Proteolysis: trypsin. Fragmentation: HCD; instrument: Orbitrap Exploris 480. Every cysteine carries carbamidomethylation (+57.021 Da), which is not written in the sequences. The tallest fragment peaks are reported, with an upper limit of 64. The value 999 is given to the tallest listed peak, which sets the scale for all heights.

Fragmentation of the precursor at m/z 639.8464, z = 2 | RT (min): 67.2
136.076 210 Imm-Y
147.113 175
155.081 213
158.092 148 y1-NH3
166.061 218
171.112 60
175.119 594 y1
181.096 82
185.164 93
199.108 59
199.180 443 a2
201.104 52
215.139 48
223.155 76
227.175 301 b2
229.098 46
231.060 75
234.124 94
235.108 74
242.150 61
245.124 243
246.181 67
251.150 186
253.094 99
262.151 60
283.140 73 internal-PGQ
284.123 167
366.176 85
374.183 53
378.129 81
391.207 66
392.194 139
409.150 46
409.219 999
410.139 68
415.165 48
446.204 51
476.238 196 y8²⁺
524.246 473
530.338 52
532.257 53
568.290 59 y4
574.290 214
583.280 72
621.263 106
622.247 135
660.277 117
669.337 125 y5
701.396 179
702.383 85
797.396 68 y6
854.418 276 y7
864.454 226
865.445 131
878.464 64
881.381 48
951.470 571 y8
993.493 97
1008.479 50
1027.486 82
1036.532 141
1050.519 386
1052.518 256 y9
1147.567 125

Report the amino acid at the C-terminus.
Residue: arginine (R).

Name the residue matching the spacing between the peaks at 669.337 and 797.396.
The observed gap, 128.059, agrees with the residue mass of glutamine (Q), 128.059.

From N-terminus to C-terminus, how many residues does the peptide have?
Length: 11 residues.

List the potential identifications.
LITPGQTYVMR
P(correct): 99%
Close rivals: none
Further peaks fit a co-eluting peptide: MPGEYGNELLR (2+, m/z 639.81): b2 = 229.10, b4 = 415.17, y6 = 701.40, y7 = 864.45, y8 = 993.49, y9 = 1050.52, y10 = 1147.57